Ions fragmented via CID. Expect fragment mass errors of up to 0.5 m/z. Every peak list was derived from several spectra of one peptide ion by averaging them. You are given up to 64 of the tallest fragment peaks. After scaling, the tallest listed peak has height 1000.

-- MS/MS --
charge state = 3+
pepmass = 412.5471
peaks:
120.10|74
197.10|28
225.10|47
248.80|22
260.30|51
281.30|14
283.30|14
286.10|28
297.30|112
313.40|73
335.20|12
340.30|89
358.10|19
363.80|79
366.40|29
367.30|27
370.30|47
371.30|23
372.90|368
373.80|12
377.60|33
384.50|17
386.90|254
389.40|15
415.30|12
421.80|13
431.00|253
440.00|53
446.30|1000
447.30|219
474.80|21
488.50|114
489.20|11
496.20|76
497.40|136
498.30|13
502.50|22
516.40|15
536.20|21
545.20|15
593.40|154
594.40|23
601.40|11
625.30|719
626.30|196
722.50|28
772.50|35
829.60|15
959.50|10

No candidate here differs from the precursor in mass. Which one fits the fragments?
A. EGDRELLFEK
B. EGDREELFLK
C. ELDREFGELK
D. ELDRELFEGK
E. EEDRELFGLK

Choose C, ELDREFGELK.

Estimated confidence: 0.99
Fragment assignments: y4 at 446.30; b5-H2O at 625.30; b6-H2O^2 at 386.90; y7-H2O^2 at 431.00; y4 13C at 447.30; b5-H2O 13C at 626.30; y5 at 593.40; y8^2 or b4-NH3 at 497.40; y8-H2O^2 or b8^2 at 488.50; y5^2 at 297.30; b3-H2O at 340.30; b4-H2O at 496.20; immonium F at 120.10; b5-H2O^2 at 313.40; y7^2 at 440.00; y2 at 260.30; b2-H2O at 225.10; b6-H2O at 772.50; y6 at 722.50; y5 13C at 594.40